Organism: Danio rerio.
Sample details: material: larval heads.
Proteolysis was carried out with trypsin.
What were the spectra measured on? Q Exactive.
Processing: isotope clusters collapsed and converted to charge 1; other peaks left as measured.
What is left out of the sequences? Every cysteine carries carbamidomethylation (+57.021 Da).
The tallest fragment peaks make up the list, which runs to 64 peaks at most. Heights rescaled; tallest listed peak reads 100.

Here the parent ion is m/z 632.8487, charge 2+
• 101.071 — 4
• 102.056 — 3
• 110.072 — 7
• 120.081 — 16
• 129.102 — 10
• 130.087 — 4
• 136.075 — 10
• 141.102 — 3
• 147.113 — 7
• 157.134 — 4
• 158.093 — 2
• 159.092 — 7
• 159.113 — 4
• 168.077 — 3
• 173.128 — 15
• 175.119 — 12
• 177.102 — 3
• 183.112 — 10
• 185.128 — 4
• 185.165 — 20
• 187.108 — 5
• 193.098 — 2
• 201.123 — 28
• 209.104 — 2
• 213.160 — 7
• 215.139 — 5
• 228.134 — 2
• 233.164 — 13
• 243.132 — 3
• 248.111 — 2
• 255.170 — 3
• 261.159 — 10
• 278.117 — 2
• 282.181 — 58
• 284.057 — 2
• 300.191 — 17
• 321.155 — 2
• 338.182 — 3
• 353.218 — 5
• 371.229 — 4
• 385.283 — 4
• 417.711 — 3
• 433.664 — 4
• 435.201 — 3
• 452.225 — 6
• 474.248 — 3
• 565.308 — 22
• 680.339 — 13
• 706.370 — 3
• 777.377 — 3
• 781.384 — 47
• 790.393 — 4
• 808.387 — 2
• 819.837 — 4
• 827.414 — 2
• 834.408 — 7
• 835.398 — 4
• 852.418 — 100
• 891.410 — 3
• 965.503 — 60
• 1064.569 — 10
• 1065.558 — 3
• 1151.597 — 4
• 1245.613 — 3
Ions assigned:
136.075	Y immonium
157.134	int IA-CO
158.093	y1-NH3
159.113	int SV-CO
173.128	a2
175.119	y1
183.112	b2-H2O
185.128	int IA
185.165	int VI-CO
187.108	int SV
201.123	b2
213.160	int VI
228.134	int IN
282.181	b3-H2O
300.191	b3
321.155	y2-NH3
338.182	y2
371.229	int SVIA
417.711	y7-H2O++
435.201	y3-NH3
452.225	y3
474.248	y8-H2O++
565.308	y4
680.339	y5
781.384	y6
834.408	y7-H2O
835.398	y7-NH3
852.418	y7
965.503	y8
1064.569	y9
1151.597	y10
Possible peptides: {"LSVIATDINYR": "99%"}
Mods: none; Chemical formula: C56H93N15O18; Monoisotopic mass: 1263.6823 Da; Taxon: Danio rerio